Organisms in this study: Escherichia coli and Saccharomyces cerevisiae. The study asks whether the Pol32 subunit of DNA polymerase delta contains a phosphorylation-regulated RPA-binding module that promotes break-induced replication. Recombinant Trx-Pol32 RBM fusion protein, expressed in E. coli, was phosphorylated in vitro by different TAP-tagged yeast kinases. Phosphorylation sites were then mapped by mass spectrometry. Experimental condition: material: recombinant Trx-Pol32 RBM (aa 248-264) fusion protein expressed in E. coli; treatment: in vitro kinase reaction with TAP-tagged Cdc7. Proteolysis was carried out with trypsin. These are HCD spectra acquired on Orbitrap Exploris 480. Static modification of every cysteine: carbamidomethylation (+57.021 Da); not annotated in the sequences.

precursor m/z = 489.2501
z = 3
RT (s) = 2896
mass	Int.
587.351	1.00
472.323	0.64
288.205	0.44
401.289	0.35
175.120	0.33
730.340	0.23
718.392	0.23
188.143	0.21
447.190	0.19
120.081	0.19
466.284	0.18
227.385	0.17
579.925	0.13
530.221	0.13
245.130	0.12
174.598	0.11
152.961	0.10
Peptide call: LPFSDTSMDAIIR (confidence 0.99)
Elemental formula: C64H104N16O21S
Calculated monoisotopic mass: 1464.7283 Da
Precursor error: +0.1 ppm
Matched intensity: 78%
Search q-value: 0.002
Protein: 23S rRNA (guanine(745)-N(1))-methyltransferase (rlmA, P36999)
Position in protein: 142-154
Species: Escherichia coli
Order not shown by the fragments: L1-S7
Peak assignments:
  120.081 Imm-F
  175.120 y1
  245.130 int. PF
  288.205 y2
  401.289 y3
  447.190 int. PFSD
  472.323 y4
  587.351 y5
  718.392 y6
  730.340 b7-H2O